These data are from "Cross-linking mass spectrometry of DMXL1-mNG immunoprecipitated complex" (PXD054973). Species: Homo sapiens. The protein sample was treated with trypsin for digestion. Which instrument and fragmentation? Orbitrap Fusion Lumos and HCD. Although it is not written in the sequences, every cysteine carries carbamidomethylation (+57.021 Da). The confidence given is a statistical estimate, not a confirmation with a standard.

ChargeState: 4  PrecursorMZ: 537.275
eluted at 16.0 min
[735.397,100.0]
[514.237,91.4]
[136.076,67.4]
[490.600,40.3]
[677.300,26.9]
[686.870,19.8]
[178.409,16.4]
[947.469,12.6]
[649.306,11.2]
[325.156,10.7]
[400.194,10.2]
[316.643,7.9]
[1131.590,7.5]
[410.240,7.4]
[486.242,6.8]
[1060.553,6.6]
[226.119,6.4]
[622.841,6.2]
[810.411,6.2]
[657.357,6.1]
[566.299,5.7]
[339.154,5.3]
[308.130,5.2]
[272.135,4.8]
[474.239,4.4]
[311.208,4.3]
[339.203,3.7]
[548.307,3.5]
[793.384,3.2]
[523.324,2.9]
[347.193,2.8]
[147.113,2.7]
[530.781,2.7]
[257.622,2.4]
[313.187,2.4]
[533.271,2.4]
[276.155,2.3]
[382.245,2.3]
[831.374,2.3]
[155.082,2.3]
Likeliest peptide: RDQNYPGAIAIHH[Oxidation]PNVAEK [85%]
Modified residues: oxidation on H13; Intensity explained: 90%; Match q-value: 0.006; Protein match: Protease 1 (P15636); Position in protein: 342-360; Taxon: Achromobacter lyticus
Annotation:
m/z 136.08: imm Y
m/z 147.11: y1
m/z 155.08: PG internal
m/z 226.12: PGA internal
m/z 257.62: b4^2
m/z 272.14: b2
m/z 276.16: y2
m/z 313.19: GAIA internal
m/z 339.15: b5^2
m/z 339.20: PGAI internal
m/z 347.19: y3
m/z 400.19: b3
m/z 410.24: PGAIA internal
m/z 474.24: y8^2
m/z 486.24: a4
m/z 490.60: y14^3
m/z 514.24: b4
m/z 523.32: PGAIAI internal
m/z 530.78: y9^2
m/z 566.30: y10^2
m/z 622.84: y11^2
m/z 649.31: a5
m/z 657.36: y6
m/z 677.30: b5
m/z 686.87: y13^2
m/z 735.40: y14^2
m/z 793.38: y7-NH3
m/z 810.41: y7
m/z 831.37: b7
m/z 947.47: y8
m/z 1060.55: y9
m/z 1131.59: y10